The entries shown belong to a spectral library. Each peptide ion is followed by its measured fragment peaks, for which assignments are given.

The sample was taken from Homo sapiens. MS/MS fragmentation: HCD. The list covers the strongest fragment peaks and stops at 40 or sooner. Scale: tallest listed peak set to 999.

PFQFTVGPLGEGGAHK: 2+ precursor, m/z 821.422
101.071	307	imm(Q)
110.071	329	imm(H)
120.081	599	imm(F)
129.102	324	y1-18
130.086	108	y1-17
136.075	227	?
147.112	201	y1
171.149	187	?
173.128	414	int(TV-28)
175.119	251	?
199.144	204	?
201.123	388	int(TV)
217.133	631	a2
219.149	199	?
244.091	103	int(GEG)
245.128	500	b2
248.139	91	int(FQ-28)
266.159	140	y2-18
276.133	269	int(FQ)
284.169	136	y2
348.191	156	int(FTV)
359.170	117	?
373.186	944	b3
469.250	207	y5
492.258	121	a4
520.252	129	b4
603.291	199	b5-18
621.301	96	b5
655.314	259	y7
702.358	148	b6-18
776.366	114	?
865.450	368	y9
904.458	120	y10-18
922.472	999	y10
1021.540	323	y11
1122.588	303	y12
1124.567	98	?
1193.521	94	?
1194.532	105	?
1269.657	230	y13
Assignment confidence: 0.99

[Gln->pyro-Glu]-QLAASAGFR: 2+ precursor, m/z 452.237
115.087	155	int(AA-28)
120.081	272	imm(F)
129.102	114	?
130.086	40	?
131.081	62	int(AS-28)
141.065	46	int(AS-18)
143.081	95	int(AA)
143.118	70	?
147.112	47	?
158.092	85	y1-17
159.076	108	int(AS)
175.119	258	y1
177.102	58	?
187.144	93	?
197.128	258	a2
212.102	56	int(AAS-18)
213.123	38	?
215.139	34	?
225.123	94	b2
230.113	35	int(AAS)
268.165	197	a3
295.656	41	y6-18^2
296.160	464	b3
305.159	56	y2-17
322.186	58	y2
337.097	35	?
339.201	37	a4
355.107	48	?
362.180	75	y3-17
367.199	44	b4
379.208	367	y3
433.220	43	y4-17
436.216	36	b5-18
450.245	401	y4
519.261	43	y5-18
520.253	42	y5-17
537.277	999	y5
590.301	43	y6-18
608.314	372	y6
679.352	138	y7
Assignment confidence: 0.99